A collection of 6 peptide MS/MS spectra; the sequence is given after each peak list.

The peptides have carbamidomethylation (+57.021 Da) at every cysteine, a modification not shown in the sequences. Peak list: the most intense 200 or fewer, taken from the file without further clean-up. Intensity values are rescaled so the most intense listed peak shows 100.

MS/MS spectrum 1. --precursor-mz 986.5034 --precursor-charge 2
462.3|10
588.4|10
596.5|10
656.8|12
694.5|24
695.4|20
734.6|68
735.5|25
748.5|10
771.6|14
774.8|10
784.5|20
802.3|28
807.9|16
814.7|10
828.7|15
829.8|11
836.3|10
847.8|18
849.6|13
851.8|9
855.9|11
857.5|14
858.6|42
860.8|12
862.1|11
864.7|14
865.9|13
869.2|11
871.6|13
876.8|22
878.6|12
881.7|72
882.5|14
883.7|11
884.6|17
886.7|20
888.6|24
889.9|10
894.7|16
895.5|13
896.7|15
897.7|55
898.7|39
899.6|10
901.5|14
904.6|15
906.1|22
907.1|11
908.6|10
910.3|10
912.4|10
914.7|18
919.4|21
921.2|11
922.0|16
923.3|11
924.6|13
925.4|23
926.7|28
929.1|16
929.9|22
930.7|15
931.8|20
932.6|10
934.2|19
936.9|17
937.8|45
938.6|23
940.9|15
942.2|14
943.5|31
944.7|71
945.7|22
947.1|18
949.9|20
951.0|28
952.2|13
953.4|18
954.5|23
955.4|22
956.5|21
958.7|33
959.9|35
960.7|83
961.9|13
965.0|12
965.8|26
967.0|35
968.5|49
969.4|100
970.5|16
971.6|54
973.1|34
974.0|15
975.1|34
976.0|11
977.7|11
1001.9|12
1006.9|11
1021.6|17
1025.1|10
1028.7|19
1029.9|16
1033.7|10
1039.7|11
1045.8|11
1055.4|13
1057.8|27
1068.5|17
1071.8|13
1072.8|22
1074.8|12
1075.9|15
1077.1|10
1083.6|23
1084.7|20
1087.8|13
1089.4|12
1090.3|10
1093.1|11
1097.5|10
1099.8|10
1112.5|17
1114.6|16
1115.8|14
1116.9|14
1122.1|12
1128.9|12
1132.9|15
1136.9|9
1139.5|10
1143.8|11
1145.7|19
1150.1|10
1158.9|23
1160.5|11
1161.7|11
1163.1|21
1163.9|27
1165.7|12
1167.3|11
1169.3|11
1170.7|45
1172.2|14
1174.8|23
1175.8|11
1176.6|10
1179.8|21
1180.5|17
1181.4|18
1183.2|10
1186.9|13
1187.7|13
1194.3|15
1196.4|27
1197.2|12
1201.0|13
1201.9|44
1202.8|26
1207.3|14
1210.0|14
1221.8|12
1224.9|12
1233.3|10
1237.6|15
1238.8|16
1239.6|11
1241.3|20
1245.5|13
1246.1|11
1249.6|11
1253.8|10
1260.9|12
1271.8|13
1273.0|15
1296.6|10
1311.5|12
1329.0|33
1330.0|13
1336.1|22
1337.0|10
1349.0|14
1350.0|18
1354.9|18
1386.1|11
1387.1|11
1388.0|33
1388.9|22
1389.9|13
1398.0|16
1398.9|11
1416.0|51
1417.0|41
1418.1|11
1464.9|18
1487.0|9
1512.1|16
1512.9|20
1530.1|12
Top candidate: LGDASISGTSSVYPFTELK
Confidence: 0.90
Protein: etheroleic acid synthase (SELMODRAFT_181219, D8SMJ8)
Position in protein: 464-482
Organism: Selaginella moellendorffii
Precursor neutral mass: 1970.992 Da
Annotated peaks: 734.6 [y6], 735.5 [y6 M+1], 897.7 [y7], 898.7 [y7 M+1], 958.7 [b11-H2O], 977.7 [parent-H2O++], 1170.7 [y10], 1238.8 [b13], 1239.6 [b13 M+1], 1271.8 [y11], 1329.0 [y12], 1330.0 [y12 M+1], 1416.0 [y13], 1417.0 [y13 M+1]

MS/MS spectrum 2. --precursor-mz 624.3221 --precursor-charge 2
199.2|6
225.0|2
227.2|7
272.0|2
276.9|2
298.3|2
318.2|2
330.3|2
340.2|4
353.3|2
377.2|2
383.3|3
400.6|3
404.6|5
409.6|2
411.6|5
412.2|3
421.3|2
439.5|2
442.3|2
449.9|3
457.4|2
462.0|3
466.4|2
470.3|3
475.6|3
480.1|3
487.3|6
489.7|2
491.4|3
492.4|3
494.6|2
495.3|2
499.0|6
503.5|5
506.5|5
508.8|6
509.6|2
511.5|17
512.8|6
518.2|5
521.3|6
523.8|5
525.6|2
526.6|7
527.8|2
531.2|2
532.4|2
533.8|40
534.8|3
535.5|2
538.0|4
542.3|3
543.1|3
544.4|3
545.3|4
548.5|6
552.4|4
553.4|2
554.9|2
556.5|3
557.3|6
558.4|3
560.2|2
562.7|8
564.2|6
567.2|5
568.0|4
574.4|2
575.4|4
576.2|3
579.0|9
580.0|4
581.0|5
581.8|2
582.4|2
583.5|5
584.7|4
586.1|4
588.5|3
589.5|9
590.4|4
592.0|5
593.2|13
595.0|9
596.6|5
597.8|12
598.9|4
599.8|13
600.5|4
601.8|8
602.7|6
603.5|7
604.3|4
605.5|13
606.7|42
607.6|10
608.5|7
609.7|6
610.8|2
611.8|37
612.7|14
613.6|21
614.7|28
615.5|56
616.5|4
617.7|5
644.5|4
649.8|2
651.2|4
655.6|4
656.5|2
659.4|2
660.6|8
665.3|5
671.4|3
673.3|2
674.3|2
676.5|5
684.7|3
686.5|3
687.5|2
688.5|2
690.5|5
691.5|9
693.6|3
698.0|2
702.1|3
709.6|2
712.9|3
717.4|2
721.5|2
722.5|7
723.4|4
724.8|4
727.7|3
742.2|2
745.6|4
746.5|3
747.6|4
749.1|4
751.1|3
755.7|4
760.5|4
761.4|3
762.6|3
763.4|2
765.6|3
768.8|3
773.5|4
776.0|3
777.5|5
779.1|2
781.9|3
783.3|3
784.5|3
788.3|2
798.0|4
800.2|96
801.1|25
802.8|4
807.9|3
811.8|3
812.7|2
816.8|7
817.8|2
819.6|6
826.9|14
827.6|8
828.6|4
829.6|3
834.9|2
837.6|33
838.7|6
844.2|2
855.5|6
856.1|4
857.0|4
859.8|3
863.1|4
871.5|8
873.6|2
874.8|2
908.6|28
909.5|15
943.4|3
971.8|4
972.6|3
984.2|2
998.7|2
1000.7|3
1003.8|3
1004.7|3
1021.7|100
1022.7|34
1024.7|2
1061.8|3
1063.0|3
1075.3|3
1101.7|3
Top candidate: LILADESEETK
Confidence: 0.99
Precursor neutral mass: 1246.630 Da
Annotated peaks: 506.5 [y4], 511.5 [y9++], 593.2 [y5], 615.5 [parent-H2O++], 655.6 [b6], 837.6 [y7], 838.7 [y7 M+1], 871.5 [b8], 908.6 [y8], 909.5 [y8 M+1], 1000.7 [b9], 1021.7 [y9], 1022.7 [y9 M+1], 1101.7 [b10]

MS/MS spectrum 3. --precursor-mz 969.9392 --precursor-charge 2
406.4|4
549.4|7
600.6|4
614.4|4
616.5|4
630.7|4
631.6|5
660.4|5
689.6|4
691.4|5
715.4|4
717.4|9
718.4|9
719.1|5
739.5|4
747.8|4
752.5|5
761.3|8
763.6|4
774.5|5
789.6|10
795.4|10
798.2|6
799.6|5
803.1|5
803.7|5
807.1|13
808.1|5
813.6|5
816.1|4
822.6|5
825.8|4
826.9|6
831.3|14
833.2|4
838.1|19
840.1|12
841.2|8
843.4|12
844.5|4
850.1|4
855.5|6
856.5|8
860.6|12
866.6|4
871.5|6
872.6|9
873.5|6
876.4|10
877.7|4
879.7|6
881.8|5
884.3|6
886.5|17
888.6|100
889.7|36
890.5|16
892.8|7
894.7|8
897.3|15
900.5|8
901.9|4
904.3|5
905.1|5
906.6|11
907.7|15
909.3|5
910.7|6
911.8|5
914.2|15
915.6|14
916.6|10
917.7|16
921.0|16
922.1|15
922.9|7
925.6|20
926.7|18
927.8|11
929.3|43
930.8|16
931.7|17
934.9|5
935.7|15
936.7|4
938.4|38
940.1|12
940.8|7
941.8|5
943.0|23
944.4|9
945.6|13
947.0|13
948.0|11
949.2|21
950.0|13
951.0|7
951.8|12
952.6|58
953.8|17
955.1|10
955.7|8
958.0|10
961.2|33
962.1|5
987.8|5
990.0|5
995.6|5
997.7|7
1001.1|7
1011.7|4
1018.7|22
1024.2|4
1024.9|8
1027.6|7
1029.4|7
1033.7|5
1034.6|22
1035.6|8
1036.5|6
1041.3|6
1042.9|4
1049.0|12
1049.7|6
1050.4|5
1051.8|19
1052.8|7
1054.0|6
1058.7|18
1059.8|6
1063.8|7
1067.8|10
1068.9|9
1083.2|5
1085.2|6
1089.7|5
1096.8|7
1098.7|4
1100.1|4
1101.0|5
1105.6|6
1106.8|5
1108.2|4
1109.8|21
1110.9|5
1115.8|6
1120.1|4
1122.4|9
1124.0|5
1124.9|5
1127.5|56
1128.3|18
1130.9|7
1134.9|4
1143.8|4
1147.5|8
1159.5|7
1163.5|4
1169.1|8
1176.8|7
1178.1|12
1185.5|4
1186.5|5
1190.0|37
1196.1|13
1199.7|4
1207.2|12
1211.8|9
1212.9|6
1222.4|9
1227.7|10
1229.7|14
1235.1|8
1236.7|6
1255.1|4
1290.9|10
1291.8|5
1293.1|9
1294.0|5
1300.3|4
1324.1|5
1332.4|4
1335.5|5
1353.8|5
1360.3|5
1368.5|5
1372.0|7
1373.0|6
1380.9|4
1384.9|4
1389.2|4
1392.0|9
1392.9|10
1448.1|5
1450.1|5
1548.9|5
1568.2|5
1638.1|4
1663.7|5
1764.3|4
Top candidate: QM(ox)SQGWM(ox)AVPLEDSATR
Confidence: 0.85
Alternative assignments: another sequence or form, 0.15
Protein: protein-disulfide reductase (SELMODRAFT_440252, D8RAI0)
Position in protein: 106-122
Organism: Selaginella moellendorffii
Precursor neutral mass: 1937.864 Da
Annotated peaks: 549.4 [y5], 717.4 [b6-NH3], 888.6 [y8], 889.7 [y8 M+1], 952.6 [b8], 961.2 [parent-H2O++], 1034.6 [b9-NH3], 1035.6 [b9-NH3 M+1], 1051.8 [b9], 1052.8 [b9 M+1], 1058.7 [y10], 1059.8 [y10 M+1], 1392.0 [y12], 1392.9 [y12 M+1]

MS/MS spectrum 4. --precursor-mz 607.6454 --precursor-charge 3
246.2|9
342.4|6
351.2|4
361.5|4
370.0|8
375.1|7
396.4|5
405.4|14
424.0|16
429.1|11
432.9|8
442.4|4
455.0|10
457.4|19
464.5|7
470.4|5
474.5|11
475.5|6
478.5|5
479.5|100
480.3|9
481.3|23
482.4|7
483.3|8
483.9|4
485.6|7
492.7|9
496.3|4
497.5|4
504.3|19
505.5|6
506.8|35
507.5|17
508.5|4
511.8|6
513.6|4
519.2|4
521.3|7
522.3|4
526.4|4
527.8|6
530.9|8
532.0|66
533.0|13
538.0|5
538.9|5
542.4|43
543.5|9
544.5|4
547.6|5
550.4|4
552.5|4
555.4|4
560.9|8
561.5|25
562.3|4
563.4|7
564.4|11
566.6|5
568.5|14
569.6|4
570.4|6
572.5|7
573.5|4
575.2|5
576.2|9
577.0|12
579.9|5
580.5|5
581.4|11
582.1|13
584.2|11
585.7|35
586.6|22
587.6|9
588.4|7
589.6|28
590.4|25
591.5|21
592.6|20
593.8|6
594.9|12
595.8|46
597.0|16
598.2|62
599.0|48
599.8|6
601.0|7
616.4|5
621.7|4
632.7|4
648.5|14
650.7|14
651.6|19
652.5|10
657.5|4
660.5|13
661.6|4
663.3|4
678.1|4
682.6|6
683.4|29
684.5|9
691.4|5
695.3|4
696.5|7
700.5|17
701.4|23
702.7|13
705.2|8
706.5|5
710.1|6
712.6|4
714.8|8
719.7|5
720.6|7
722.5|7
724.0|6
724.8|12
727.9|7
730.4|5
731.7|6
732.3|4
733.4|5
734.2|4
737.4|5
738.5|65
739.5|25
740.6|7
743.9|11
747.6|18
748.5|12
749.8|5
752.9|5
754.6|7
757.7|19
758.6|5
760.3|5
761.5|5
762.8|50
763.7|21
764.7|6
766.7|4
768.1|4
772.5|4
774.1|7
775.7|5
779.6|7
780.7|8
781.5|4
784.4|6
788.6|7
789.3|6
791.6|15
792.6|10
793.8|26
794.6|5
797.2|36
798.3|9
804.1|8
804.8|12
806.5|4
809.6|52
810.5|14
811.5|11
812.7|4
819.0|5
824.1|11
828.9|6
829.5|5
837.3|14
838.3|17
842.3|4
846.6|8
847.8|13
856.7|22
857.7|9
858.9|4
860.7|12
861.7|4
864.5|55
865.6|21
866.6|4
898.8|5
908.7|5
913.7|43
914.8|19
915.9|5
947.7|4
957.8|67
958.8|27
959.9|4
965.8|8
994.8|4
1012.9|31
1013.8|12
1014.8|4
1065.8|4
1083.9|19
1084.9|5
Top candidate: LPFGAASIVGVASM(ox)EEAR
Confidence: 0.99
Protein: indole-3-glycerol-phosphate synthase (SELMODRAFT_407368, D8R4T6)
Position in protein: 194-211
Organism: Selaginella moellendorffii
Precursor neutral mass: 1819.914 Da
Annotated peaks: 246.2 [y2], 429.1 [b9++], 457.4 [b10++], 504.3 [y4], 505.5 [y4 M+1], 506.8 [b11++], 542.4 [b12++], 589.6 [y11++], 651.6 [y5], 652.5 [y5 M+1], 738.5 [y6], 739.5 [y6 M+1], 757.7 [b8], 758.6 [b8 M+1], 809.6 [y7], 810.5 [y7 M+1], 824.1 [b17++], 856.7 [b9], 857.7 [b9 M+1], 913.7 [b10], 914.8 [b10 M+1], 965.8 [y9], 1012.9 [b11], 1013.8 [b11 M+1], 1083.9 [b12], 1084.9 [b12 M+1]

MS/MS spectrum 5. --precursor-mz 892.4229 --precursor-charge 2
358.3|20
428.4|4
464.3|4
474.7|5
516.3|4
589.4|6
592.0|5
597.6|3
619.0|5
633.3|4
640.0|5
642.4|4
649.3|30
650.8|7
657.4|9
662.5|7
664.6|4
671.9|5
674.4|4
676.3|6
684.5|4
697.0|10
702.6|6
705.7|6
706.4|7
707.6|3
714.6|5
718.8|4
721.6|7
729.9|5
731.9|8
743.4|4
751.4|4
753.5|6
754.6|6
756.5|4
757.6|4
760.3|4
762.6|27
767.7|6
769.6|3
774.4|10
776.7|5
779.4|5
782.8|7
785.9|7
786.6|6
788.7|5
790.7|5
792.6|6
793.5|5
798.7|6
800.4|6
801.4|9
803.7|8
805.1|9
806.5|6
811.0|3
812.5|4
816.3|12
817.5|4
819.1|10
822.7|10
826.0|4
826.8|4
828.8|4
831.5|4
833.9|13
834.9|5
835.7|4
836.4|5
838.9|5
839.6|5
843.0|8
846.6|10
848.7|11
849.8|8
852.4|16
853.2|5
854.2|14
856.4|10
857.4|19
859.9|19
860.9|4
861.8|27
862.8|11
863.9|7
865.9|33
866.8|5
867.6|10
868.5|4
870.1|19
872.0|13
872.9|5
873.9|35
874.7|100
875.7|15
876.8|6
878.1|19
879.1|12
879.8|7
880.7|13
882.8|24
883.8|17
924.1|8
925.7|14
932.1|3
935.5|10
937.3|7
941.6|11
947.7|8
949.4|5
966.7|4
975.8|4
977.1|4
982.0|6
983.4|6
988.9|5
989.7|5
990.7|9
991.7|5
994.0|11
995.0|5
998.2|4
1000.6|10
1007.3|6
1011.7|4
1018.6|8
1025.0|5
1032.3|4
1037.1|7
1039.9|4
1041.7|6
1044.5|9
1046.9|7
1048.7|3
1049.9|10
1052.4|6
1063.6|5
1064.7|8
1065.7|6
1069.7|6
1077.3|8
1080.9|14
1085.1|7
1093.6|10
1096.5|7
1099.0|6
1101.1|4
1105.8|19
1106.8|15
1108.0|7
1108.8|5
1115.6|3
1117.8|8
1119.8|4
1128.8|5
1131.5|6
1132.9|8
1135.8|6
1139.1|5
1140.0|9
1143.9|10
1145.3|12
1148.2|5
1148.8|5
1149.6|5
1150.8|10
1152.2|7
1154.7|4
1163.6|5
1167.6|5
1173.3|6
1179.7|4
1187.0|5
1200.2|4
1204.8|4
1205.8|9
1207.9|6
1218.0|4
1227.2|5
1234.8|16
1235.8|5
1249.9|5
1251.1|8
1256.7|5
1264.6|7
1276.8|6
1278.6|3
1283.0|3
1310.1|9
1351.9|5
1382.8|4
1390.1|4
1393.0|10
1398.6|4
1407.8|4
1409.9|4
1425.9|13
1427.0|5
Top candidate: VTTTFEDVELNASSDR
Confidence: 0.90
Protein: Bet v I/Major latex protein domain-containing protein (SELMODRAFT_102887, D8RV32)
Position in protein: 2-17
Organism: Selaginella moellendorffii
Precursor neutral mass: 1782.831 Da
Annotated peaks: 649.3 [y6], 762.6 [y7], 990.7 [y9], 991.7 [y9 M+1], 1105.8 [y10], 1106.8 [y10 M+1], 1117.8 [b10-H2O], 1135.8 [b10], 1234.8 [y11], 1235.8 [y11 M+1], 1407.8 [b13]

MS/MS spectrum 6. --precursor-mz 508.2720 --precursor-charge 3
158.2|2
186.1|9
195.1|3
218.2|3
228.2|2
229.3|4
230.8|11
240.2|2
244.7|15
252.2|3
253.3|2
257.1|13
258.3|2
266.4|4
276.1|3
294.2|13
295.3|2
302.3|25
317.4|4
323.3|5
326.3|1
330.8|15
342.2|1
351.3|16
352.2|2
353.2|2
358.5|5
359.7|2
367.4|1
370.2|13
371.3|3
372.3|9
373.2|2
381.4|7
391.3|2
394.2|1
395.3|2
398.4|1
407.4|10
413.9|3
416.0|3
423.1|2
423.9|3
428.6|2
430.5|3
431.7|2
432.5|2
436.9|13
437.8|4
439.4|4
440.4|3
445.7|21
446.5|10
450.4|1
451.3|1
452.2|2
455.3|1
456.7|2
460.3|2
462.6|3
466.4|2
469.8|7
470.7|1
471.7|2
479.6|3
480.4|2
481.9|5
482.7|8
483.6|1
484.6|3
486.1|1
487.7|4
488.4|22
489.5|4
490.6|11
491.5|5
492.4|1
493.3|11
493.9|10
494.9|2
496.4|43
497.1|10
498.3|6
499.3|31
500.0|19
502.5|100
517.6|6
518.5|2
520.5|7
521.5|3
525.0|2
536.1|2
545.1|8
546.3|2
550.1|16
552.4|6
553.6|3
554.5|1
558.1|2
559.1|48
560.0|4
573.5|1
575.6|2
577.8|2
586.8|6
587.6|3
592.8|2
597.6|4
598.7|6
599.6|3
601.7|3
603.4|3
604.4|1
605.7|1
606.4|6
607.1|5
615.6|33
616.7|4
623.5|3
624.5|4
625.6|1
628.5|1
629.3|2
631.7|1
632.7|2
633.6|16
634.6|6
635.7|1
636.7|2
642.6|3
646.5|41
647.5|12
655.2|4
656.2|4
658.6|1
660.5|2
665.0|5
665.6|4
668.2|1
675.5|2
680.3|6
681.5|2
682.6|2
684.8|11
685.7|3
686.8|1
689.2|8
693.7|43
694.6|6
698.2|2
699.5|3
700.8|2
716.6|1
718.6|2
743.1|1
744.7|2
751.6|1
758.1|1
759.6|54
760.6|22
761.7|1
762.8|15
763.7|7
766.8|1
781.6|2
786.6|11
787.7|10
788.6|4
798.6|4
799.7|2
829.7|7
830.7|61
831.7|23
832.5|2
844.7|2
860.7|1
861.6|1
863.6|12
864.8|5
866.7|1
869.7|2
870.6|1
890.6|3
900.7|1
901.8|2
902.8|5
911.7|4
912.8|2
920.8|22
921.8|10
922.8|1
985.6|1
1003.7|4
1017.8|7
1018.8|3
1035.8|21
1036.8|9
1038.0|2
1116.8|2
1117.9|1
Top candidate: HGGVHDGTELILFK
Confidence: 0.99
Precursor neutral mass: 1521.794 Da
Annotated peaks: 244.7 [b5++], 294.2 [y2], 302.3 [b6++], 330.8 [b7++], 351.3 [b4], 352.2 [b4 M+1], 372.3 [b8-H2O++], 407.4 [y3], 436.9 [b9-H2O++], 488.4 [b5], 489.5 [b5 M+1], 520.5 [y4], 521.5 [y4 M+1], 550.1 [b11-H2O++], 559.1 [b11++], 603.4 [b6], 604.4 [b6 M+1], 615.6 [b12++ or y5-H2O], 633.6 [y5], 634.6 [y5 M+1], 689.2 [b13++], 693.7 [y13++], 762.8 [y6], 763.7 [y6 M+1], 863.6 [y7], 864.8 [y7 M+1], 890.6 [b9], 920.8 [y8], 921.8 [y8 M+1], 1003.7 [b10], 1035.8 [y9], 1036.8 [y9 M+1], 1116.8 [b11], 1117.9 [b11 M+1]

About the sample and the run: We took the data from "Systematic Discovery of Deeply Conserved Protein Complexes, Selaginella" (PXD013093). Sampled organism(s): Selaginella moellendorffii. Recorded for this sample: run type: fraction series; material: green tissue; extract: native protein extract, size exclusion chromatography; fraction: SEC fraction 30. For digestion, trypsin was used. Analysis was carried out on Orbitrap Fusion Lumos. MS2 resolution: low (0.5 m/z tolerance).